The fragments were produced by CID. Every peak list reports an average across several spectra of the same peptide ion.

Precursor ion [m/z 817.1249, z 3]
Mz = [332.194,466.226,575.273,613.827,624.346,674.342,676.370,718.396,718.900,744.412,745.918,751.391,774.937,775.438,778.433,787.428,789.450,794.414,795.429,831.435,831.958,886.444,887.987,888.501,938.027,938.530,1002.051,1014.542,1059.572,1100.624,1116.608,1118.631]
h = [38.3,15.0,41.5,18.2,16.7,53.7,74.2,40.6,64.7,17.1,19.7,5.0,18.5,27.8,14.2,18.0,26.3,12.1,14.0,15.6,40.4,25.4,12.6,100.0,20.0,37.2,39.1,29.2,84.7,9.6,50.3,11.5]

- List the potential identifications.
  AFIDQVINIPLHDIAIPLSGFR
Chance of being right: 99%

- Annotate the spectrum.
  332.194: b3
466.226: y4
575.273: b5
674.342: b6
676.370: y6
718.396: y13++
718.900: y13++ iso1
744.412: y20+++
774.937: y14++
775.438: y14++ iso1
787.428: b7
789.450: y7
795.429: b14++
831.958: y15++
888.501: y16++
938.027: y17++
938.530: y17++ iso1
1002.051: y18++
1014.542: b9
1059.572: y19++